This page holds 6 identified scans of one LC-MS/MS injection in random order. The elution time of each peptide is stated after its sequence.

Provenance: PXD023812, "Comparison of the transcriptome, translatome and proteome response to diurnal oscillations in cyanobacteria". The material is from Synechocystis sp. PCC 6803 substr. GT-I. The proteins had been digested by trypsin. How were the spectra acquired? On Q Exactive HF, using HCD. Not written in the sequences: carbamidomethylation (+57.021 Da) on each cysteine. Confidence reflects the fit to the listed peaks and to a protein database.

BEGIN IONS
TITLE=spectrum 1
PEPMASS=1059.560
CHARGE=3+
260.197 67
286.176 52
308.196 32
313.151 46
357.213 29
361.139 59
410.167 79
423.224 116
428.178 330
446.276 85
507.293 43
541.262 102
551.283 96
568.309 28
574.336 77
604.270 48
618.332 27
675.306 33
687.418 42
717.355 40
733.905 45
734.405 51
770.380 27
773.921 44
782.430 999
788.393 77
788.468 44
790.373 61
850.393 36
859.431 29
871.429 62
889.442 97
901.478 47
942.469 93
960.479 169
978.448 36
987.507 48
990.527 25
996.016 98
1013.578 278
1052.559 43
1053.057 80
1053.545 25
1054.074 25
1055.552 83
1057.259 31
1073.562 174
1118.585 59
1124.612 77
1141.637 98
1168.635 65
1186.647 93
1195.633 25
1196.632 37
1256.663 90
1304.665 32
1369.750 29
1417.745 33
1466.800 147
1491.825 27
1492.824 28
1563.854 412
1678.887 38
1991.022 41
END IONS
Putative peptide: TAIAGGFGDVAILPNTDPPLDQPQTLQWLK
Confidence: 0.99
Not ruled out: none found
Fragment assignments:
260.197,y2 +LK
446.276,y3 +W
574.336,y4 +Q
687.418,y5 +L
788.468,y6 +T
1013.578,y8 +PQ
507.293,y8 2+
1141.637,y9 +Q
1256.663,y10 +D
1369.750,y11 +L
1466.800,y12 +P
733.905,y12 2+
1563.854,y13 +P
782.430,y13 2+
1678.887,y14 +D
1991.022,y17 +PNT
996.016,y17 2+
1052.559,y18 2+ +L
286.176,b3 +TAI
357.213,b4 +A
790.373,b9
889.442,b10 +V
960.479,b11 +A
1073.562,b12 +I
1186.647,b13 +L
1124.612,y9-NH3
773.921,y13-NH3 2+
987.507,y17-NH3 2+
871.429,b10-H2O
942.469,b11-H2O
1055.552,b12-H2O
1168.635,b13-H2O
308.196,int PPL
313.151,int PNT
423.224,int DPPL
428.178,int PNTD
551.283,int PPLDQ
568.309,int PQTLQ
734.405,y12 2+ isotope
1053.057,y18 2+ isotope
tR = 67.9 min

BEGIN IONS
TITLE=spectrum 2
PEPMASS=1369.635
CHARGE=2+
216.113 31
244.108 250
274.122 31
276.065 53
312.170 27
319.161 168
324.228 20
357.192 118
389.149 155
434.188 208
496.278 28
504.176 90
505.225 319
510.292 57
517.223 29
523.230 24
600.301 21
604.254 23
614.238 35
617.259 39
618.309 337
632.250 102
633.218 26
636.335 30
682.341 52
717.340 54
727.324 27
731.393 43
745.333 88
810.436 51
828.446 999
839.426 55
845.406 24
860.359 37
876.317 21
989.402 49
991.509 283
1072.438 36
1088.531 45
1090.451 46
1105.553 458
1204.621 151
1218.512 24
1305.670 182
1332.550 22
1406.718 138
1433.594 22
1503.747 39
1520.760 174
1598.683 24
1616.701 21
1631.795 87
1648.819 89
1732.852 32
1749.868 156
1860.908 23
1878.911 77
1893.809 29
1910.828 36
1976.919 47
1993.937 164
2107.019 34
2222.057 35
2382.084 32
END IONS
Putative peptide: GWICDIDETQNTTVNYPILADGDK
Confidence: 0.99
Not ruled out: none found
Fragment assignments:
319.161,y3 +GDK
434.188,y4 +D
505.225,y5 +A
618.309,y6 +L
731.393,y7 +I
828.446,y8 +P
991.509,y9 +Y
1105.553,y10 +N
1204.621,y11 +V
1305.670,y12 +T
1406.718,y13 +T
1520.760,y14 +N
1648.819,y15 +Q
1749.868,y16 +T
1878.911,y17 +E
1993.937,y18 +D
2107.019,y19 +I
2222.057,y20 +D
2382.084,y21 +C
244.108,b2 +GW
357.192,b3 +I
517.223,b4 +C
632.250,b5 +D
745.333,b6 +I
860.359,b7 +D
989.402,b8 +E
1090.451,b9 +T
1218.512,b10 +Q
1332.550,b11 +N
1433.594,b12 +T
1910.828,b16
600.301,y6-H2O
810.436,y8-H2O
1088.531,y10-NH3
1631.795,y15-NH3
1732.852,y16-NH3
1860.908,y17-H2O
1976.919,y18-NH3
614.238,b5-H2O
727.324,b6-H2O
1072.438,b9-H2O
1616.701,b14-NH3
1893.809,b16-NH3
216.113,a2
604.254,a5
717.340,a6
274.122,int IC
276.065,int CD
324.228,int PIL
389.149,int ICD
504.176,int CDID
510.292,int PILAD
tR = 56.5 min

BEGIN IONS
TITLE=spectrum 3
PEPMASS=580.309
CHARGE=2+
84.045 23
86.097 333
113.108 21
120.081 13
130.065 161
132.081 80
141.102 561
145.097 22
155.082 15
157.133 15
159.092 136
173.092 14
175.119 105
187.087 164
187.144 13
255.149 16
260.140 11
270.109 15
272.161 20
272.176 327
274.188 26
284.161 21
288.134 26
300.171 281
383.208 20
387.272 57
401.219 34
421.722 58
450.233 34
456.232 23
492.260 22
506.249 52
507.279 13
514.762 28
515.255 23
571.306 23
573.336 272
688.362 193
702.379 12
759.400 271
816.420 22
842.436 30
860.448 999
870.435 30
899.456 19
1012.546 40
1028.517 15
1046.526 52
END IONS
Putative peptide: LWTADGELVR
Confidence: 0.99
Not ruled out: none found
Fragment assignments:
175.119,y1 +R
274.188,y2 +V
387.272,y3 +L
573.336,y5 +GE
688.362,y6 +D
759.400,y7 +A
860.448,y8 +T
1046.526,y9 +W
300.171,b2 +LW
401.219,b3 +T
842.436,y8-H2O
421.722,y8-H2O 2+
1028.517,y9-H2O
514.762,y9-H2O 2+
515.255,y9-NH3 2+
383.208,b3-H2O
272.176,a2
571.306,prec-H2O 2+
145.097,int TA-CO
155.082,int TA-H2O
173.092,int TA
260.140,int WT-CO
288.134,int WT
84.045,immonium E-H2O
86.097,immonium L/I
159.092,immonium W
tR = 41.5 min

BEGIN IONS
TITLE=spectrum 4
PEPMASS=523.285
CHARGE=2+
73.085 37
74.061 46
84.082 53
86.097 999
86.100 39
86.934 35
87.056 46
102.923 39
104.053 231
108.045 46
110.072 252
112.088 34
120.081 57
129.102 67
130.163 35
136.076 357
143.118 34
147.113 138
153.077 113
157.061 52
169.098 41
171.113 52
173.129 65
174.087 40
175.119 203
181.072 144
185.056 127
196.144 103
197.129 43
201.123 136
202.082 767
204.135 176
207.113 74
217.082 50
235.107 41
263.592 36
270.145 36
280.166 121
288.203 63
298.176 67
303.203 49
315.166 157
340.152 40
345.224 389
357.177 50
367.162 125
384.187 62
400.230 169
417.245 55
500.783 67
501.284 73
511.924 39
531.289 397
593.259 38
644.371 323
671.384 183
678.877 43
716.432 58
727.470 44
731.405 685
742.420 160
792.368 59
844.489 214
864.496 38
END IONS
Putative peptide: SNLSIADGIR
Confidence: 0.99
Not ruled out: none found
Fragment assignments:
175.119,y1 +R
288.203,y2 +I
345.224,y3 +G
531.289,y5 +AD
644.371,y6 +I
731.405,y7 +S
844.489,y8 +L
202.082,b2 +SN
315.166,b3 +L
185.056,b2-NH3
384.187,b4-H2O
174.087,a2
143.118,int GI-CO
171.113,int GI
173.129,int LS-CO
201.123,int LS
357.177,int IADG
86.097,immonium L/I
87.056,immonium N
112.088,immonium R-NH3
tR = 35.6 min

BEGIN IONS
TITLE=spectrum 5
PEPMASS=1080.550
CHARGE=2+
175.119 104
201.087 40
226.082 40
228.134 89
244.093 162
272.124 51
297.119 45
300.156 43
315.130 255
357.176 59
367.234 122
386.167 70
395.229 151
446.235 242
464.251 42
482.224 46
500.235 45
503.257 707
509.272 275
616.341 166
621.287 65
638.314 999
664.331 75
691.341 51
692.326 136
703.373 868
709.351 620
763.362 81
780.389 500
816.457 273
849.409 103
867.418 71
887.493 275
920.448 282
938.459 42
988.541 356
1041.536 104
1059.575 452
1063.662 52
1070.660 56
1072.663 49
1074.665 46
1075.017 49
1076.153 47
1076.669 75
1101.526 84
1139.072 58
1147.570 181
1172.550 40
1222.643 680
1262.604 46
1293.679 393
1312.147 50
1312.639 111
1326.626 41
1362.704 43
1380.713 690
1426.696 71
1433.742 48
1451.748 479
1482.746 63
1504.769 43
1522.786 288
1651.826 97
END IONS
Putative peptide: (-17.03)-QGLLNEAASAYATAISLGPSSR
Confidence: 0.99
Not ruled out: none found
Fragment assignments:
175.119,y1 +R
446.235,y4 +PSS
503.257,y5 +G
616.341,y6 +L
703.373,y7 +S
816.457,y8 +I
887.493,y9 +A
988.541,y10 +T
1059.575,y11 +A
1222.643,y12 +Y
1293.679,y13 +A
1380.713,y14 +S
1451.748,y15 +A
1522.786,y16 +A
1651.826,y17 +E
395.229,b4
509.272,b5 +N
638.314,b6 +E
709.351,b7 +A
780.389,b8 +A
867.418,b9 +S
938.459,b10 +A
1101.526,b11 +Y
1172.550,b12 +A
1362.704,y14-H2O
1433.742,y15-H2O
1504.769,y16-H2O
621.287,b6-NH3
691.341,b7-H2O
692.326,b7-NH3
763.362,b8-NH3
849.409,b9-H2O
920.448,b10-H2O
1326.626,b14-H2O
367.234,a4
201.087,int EA
226.082,int NE-H2O
228.134,int LN
244.093,int NE
272.124,int EAA
297.119,int NEA-H2O
315.130,int NEA
357.176,int LNE
386.167,int NEAA
tR = 73.7 min

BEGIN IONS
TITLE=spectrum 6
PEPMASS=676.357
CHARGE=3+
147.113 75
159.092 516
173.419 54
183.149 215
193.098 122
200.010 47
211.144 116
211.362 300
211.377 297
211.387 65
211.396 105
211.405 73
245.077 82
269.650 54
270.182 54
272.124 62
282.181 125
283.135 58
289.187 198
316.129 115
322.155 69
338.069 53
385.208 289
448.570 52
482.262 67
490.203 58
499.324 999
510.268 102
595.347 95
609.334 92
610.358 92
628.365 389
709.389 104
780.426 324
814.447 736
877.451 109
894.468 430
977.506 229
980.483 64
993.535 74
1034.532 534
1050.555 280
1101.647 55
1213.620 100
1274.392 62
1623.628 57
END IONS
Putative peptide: LGVDPLGGANVGYWEPIAAK
Confidence: 0.99
Not ruled out: none found
Fragment assignments:
147.113,y1 +K
289.187,y3 +AA
499.324,y5 +PI
628.365,y6 +E
814.447,y7 +W
977.506,y8 +Y
1034.532,y9 +G
270.182,b3 +LGV
385.208,b4 +D
482.262,b5 +P
595.347,b6 +L
709.389,b8 +GG
780.426,b9 +A
894.468,b10 +N
993.535,b11 +V
1050.555,b12 +G
1213.620,b13 +Y
610.358,y6-H2O
877.451,b10-NH3
183.149,int PL-CO
211.144,int PL
272.124,int GVD
282.181,int PIA
316.129,int WE
510.268,int PLGGAN
159.092,immonium W
tR = 58.5 min